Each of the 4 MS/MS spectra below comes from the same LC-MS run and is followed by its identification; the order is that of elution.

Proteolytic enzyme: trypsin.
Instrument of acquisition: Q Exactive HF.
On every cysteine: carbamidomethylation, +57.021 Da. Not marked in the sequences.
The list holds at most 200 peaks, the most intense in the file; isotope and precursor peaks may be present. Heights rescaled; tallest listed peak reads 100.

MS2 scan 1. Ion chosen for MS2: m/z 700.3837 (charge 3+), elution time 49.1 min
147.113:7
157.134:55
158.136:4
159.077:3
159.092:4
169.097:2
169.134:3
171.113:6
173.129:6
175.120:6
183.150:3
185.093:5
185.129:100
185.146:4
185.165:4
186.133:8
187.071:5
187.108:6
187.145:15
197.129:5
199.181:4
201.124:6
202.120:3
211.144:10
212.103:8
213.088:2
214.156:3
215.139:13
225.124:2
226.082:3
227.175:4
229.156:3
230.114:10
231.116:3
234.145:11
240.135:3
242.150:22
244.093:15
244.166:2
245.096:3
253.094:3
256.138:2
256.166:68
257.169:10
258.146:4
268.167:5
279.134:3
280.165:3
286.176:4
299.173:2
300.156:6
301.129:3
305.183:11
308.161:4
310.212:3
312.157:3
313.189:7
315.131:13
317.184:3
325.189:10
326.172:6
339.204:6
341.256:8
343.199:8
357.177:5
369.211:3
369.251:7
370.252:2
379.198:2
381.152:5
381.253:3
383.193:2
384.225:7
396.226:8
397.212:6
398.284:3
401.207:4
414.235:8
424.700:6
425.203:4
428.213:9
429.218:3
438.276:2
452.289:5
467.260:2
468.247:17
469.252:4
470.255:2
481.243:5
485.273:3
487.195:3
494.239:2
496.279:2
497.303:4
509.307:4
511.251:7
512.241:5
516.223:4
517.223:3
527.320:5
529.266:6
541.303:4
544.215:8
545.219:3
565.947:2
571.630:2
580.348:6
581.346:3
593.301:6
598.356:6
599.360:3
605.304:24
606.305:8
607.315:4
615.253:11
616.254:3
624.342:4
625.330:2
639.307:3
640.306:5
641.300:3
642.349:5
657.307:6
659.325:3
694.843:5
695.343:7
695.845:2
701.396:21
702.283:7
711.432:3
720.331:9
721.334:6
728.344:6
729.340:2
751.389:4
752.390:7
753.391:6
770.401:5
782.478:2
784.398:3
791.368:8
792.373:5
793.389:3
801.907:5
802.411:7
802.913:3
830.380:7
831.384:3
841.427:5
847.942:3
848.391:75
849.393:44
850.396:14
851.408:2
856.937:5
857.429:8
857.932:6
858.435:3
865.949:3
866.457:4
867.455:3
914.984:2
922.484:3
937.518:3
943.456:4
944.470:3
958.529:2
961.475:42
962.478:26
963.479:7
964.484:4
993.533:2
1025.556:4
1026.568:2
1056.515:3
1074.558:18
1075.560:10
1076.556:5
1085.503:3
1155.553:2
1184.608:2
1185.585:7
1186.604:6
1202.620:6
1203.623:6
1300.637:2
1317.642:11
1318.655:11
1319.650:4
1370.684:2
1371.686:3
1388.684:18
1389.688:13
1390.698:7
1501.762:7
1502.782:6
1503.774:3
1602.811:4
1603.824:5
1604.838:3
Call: IAALQTLADQLIGADHYASK [very high, 99%]
Modified residues: none; Calculated monoisotopic mass: 2098.1059 Da; Bond coverage: 18 of 19
Assignments: y1 at 147.113 | a2 at 157.134 | a2 iso1 at 158.136 | int(AS) at 159.077 | int(IG) at 171.113 | b2 at 185.129 | b2 iso1 at 186.133 | int(AD) at 187.071 | int(TL-CO) at 187.145 | int(TL-H2O) at 197.129 | int(LI-CO) at 199.181 | int(QT-CO) at 202.120 | int(QT-H2O) at 212.103 | int(LQ-CO) at 214.156 | int(TL) at 215.139 | int(LI) at 227.175 | int(QT) at 230.114 | int(QT) iso1 at 231.116 | y2 at 234.145 | int(LQ) at 242.150 | int(DQ) at 244.093 | int(DQ) iso1 at 245.096 | int(DH) at 253.094 | b3 at 256.166 | b3 iso1 at 257.169 | int(TLA-H2O) at 268.167 | int(TLA) at 286.176 | int(LAD) at 300.156 | int(HY) at 301.129 | y3 at 305.183 | int(ALQ) at 313.189 | int(ADQ) at 315.131 | int(LQT-H2O) at 325.189 | a4 at 341.256 | int(LQT) at 343.199 | int(DQL) at 357.177 | b4 at 369.251 | b4 iso1 at 370.252 | int(GADH) at 381.152 | int(AALQ) at 384.225 | int(TLAD) at 401.207 | int(ALQT) at 414.235 | y8++ at 424.700 | y8++ iso1 at 425.203 | int(LADQ) at 428.213 | int(LADQ) iso1 at 429.218 | y4 at 468.247 | y4 iso1 at 469.252 | y4 iso2 at 470.255 | y9++ at 481.243 | int(ADHY) at 487.195 | b5 at 497.303 | y10-NH3++ at 529.266 | b6-H2O at 580.348 | b6-H2O iso1 at 581.346 | y11-NH3++ at 593.301 | b6 at 598.356 | b6 iso1 at 599.360 | y5 at 605.304 | y5 iso1 at 606.305 | y12++ at 659.325 | y13++ at 694.843 | y13++ iso1 at 695.343 | y13++ iso2 at 695.845 | b7 at 711.432 | y6 at 720.331 | y6 iso1 at 721.334 | y14++ at 751.389 | b8 at 782.478 | y7 at 791.368 | y7 iso1 at 792.373 | y15-NH3++ at 793.389 | y15++ at 801.907 | y15++ iso1 at 802.411 | y15++ iso2 at 802.913 | y8-H2O at 830.380 | y8-H2O iso1 at 831.384 | y8 at 848.391 | y8 iso1 at 849.393 | y8 iso2 at 850.396 | y8 iso3 at 851.408 | y16-H2O++ at 856.937 | y16-NH3++ at 857.429 | y16-NH3++ iso1 at 857.932 | y16-NH3++ iso2 at 858.435 | y16++ at 865.949 | y16++ iso1 at 866.457 | y17++ at 922.484 | y9-H2O at 943.456 | y9 at 961.475 | y9 iso1 at 962.478 | y9 iso2 at 963.479 | y9 iso3 at 964.484 | b10 at 1025.556 | b10 iso1 at 1026.568 | y10 at 1074.558 | y10 iso1 at 1075.560 | y10 iso2 at 1076.556 | y11-H2O at 1184.608 | y11-NH3 at 1185.585 | y11 at 1202.620 | y11 iso1 at 1203.623 | y12 at 1317.642 | y12 iso1 at 1318.655 | y12 iso2 at 1319.650 | y13-H2O at 1370.684 | y13-H2O iso1 at 1371.686 | y13 at 1388.684 | y13 iso1 at 1389.688 | y13 iso2 at 1390.698 | y14 at 1501.762 | y15 at 1602.811 | y15 iso1 at 1603.824 | y15 iso2 at 1604.838

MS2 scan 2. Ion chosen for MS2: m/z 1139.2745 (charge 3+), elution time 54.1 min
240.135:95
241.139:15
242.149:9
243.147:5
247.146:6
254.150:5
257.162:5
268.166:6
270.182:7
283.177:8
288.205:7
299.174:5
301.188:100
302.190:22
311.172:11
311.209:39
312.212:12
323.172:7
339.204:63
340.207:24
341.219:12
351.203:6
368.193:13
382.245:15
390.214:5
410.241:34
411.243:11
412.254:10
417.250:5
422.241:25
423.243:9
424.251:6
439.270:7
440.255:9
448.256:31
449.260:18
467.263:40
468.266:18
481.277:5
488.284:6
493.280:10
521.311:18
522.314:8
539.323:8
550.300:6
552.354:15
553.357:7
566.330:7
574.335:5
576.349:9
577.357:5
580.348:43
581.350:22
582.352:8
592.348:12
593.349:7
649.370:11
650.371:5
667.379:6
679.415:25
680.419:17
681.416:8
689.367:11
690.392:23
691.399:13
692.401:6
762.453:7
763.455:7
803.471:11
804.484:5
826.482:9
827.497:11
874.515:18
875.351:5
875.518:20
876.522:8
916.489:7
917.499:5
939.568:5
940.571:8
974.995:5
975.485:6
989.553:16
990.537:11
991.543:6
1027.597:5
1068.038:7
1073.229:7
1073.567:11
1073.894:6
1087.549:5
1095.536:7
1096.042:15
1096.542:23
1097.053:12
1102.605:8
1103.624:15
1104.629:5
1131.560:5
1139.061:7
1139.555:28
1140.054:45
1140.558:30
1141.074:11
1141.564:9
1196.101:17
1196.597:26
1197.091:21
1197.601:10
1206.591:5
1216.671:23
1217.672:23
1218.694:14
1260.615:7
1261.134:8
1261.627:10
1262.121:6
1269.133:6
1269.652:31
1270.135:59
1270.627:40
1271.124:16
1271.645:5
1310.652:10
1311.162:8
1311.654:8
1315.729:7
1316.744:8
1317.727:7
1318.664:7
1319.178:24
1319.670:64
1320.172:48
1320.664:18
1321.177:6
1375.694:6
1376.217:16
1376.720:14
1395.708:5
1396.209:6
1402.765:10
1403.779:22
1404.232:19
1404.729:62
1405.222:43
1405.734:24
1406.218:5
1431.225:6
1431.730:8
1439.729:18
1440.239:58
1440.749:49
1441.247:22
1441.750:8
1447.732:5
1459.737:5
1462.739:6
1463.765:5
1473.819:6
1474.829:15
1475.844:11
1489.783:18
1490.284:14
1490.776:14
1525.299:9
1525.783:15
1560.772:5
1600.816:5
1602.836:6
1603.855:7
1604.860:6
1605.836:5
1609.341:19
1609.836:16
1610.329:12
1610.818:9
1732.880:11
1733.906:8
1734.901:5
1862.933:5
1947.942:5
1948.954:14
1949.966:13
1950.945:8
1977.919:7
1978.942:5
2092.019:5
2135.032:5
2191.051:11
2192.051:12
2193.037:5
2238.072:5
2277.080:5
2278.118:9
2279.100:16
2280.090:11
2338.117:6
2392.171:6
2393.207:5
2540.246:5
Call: TVPAAVAGIVFLSGGQSEEEASVNLDAINKFPGK [very high, 99%]
Modified residues: none; Calculated monoisotopic mass: 3414.7671 Da; Bond coverage: 21 of 33
Assignments: int(PAA) at 240.135 | int(PAA) iso1 at 241.139 | int(AAV) at 242.149 | int(VPA) at 268.166 | a3 at 270.182 | y3-H2O at 283.177 | int(AIN) at 299.174 | y3 at 301.188 | y3 iso1 at 302.190 | int(VPAA) at 339.204 | int(VPAA) iso1 at 340.207 | int(VAGI) at 341.219 | b4-H2O at 351.203 | int(NKF) at 390.214 | int(PAAVA) at 410.241 | int(PAAVA) iso1 at 411.243 | a5 at 412.254 | int(GIVF) at 417.250 | b5-H2O at 422.241 | b5-H2O iso1 at 423.243 | b5-H2O iso2 at 424.251 | b5 at 440.255 | y4 at 448.256 | y4 iso1 at 449.260 | int(PAAVAG) at 467.263 | int(PAAVAG) iso1 at 468.266 | b6-H2O at 521.311 | b6-H2O iso1 at 522.314 | b6 at 539.323 | y5 at 576.349 | y5 iso1 at 577.357 | b7-H2O at 592.348 | b7-H2O iso1 at 593.349 | b8-H2O at 649.370 | b8-H2O iso1 at 650.371 | b8 at 667.379 | y6 at 690.392 | y6 iso1 at 691.399 | y6 iso2 at 692.401 | b9-H2O at 762.453 | b9-H2O iso1 at 763.455 | y7 at 803.471 | y8 at 874.515 | y8 iso1 at 875.518 | y8 iso2 at 876.522 | y9 at 989.553 | y21++ at 1095.536 | y21++ iso1 at 1096.042 | y21++ iso2 at 1096.542 | y21++ iso3 at 1097.053 | y10 at 1102.605 | y11 at 1216.671 | y11 iso1 at 1217.672 | y24-NH3++ at 1260.615 | y24++ at 1269.133 | y12 at 1315.729 | y25++ at 1318.664 | y13 at 1402.765 | y14 at 1473.819 | y15 at 1602.836 | y18 at 1947.942 | y22 at 2277.080

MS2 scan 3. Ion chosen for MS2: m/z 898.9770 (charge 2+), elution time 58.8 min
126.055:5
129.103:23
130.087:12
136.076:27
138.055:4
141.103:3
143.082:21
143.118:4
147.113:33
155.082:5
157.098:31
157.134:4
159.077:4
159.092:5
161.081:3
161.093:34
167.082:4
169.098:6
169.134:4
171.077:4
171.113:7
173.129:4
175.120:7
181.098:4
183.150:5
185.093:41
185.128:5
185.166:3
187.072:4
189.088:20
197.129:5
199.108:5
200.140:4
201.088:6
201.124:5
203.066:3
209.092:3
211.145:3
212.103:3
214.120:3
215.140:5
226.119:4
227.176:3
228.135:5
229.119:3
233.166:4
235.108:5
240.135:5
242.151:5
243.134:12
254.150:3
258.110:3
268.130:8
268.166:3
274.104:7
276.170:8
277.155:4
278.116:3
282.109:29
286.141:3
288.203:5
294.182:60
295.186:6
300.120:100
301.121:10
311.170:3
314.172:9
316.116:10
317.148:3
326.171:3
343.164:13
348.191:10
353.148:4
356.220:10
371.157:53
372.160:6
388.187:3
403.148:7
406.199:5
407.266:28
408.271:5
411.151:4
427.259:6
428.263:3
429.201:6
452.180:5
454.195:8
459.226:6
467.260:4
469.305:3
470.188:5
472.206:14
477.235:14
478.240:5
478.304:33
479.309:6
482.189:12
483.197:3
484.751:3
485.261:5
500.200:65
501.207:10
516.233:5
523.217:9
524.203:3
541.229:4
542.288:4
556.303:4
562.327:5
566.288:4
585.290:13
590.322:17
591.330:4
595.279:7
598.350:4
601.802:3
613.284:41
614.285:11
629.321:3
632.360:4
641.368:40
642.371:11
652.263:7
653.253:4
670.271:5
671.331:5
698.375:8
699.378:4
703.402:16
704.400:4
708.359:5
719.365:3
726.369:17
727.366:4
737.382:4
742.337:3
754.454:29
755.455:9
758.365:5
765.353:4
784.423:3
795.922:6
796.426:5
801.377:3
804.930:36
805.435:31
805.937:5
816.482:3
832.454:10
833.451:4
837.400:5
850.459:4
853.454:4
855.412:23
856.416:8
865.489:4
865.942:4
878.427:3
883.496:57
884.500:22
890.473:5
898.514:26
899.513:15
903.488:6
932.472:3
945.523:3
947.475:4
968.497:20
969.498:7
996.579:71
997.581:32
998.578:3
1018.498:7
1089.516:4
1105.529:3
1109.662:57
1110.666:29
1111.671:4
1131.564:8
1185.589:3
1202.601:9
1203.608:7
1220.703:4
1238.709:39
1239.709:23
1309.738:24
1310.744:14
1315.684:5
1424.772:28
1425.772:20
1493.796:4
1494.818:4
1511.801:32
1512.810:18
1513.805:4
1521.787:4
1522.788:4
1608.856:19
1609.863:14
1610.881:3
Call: MPSDQELLELYALFK [high, 90%]
Modified residues: none; Calculated monoisotopic mass: 1795.9066 Da; Bond coverage: 10 of 14
Assignments: y1-H2O at 129.103 | y1-NH3 at 130.087 | immonium Y at 136.076 | y1 at 147.113 | y2-H2O at 276.170 | y2-NH3 at 277.155 | int(PSD-H2O) at 282.109 | y2 at 294.182 | y2 iso1 at 295.186 | int(PSD) at 300.120 | int(PSD) iso1 at 301.121 | int(LYA) at 348.191 | int(ELL) at 356.220 | int(ELY-H2O) at 388.187 | int(ELY) at 406.199 | y3 at 407.266 | y3 iso1 at 408.271 | int(LLEL) at 469.305 | int(ELYA) at 477.235 | int(ELYA) iso1 at 478.240 | y4 at 478.304 | y4 iso1 at 479.309 | int(ELLE) at 485.261 | y5 at 641.368 | y5 iso1 at 642.371 | y6 at 754.454 | y6 iso1 at 755.455 | y7-H2O at 865.489 | y7 at 883.496 | y7 iso1 at 884.500 | y8 at 996.579 | y8 iso1 at 997.581 | y8 iso2 at 998.578 | y9 at 1109.662 | y9 iso1 at 1110.666 | y9 iso2 at 1111.671 | y10-H2O at 1220.703 | y10 at 1238.709 | y10 iso1 at 1239.709

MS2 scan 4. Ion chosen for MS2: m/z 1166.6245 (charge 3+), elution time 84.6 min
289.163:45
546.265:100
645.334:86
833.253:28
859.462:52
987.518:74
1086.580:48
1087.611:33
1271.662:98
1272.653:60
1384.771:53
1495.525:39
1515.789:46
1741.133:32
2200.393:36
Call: SLIWNTDLVETLELQNLMINAVQTIVGAENR [high, 90%]
Modified residues: none; Calculated monoisotopic mass: 3496.8236 Da; Bond coverage: 9 of 30
Assignments: y2 at 289.163 | y5 at 546.265 | y6 at 645.334 | y8 at 859.462 | y9 at 987.518 | y10 at 1086.580 | y12 at 1271.662 | y13 at 1384.771 | y14 at 1515.789